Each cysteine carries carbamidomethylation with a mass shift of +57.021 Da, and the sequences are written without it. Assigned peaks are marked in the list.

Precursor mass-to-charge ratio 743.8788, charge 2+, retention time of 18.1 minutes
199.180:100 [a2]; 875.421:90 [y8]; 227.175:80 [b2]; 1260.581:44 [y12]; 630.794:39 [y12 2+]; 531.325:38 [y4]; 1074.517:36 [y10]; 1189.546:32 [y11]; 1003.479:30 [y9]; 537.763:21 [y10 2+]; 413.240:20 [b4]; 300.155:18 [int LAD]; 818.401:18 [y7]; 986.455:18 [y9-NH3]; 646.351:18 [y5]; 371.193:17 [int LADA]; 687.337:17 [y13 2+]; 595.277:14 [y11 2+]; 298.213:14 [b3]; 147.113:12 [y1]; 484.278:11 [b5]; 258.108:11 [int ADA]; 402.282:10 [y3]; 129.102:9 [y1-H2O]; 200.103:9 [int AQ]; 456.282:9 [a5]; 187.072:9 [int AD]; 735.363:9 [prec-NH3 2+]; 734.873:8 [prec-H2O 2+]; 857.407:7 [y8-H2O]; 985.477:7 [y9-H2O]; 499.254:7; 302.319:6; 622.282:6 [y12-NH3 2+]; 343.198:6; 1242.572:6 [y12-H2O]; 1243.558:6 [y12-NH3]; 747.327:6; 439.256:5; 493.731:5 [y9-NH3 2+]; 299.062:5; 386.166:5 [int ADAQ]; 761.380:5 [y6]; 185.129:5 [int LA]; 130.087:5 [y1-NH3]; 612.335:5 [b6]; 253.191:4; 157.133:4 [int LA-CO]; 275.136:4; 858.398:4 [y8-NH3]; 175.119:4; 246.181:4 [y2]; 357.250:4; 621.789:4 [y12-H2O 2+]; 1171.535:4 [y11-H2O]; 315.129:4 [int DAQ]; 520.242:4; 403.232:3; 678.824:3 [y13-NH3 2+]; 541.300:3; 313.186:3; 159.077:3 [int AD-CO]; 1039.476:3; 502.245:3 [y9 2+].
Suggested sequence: LLADAQGGDDERVK 0.99
Modified residues: none
Molecular formula: C61H103N19O24
Precursor mass error: +0.5 ppm
Explained intensity: 93%
Observed mass: 1485.743 Da
Order not shown by the fragments: none

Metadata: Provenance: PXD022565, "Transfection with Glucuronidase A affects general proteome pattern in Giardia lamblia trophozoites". Origin (species): Giardia duodenalis assemblage B. Trophozoite pellets lysed in 8 M urea, reduced, alkylated, acetone precipitated, trypsin digested; 500 ng injected in triplicate on EASY-nLC 1000 C18 60 min gradient, Q Exactive HF, top-15 data-dependent acquisition. Sample details: strain: WBC6; material: trophozoites; genotype: wild type (untransfected); medium: modified TYI-S-33. For digestion, trypsin was used. Spectra were recorded on Q Exactive HF using HCD fragmentation.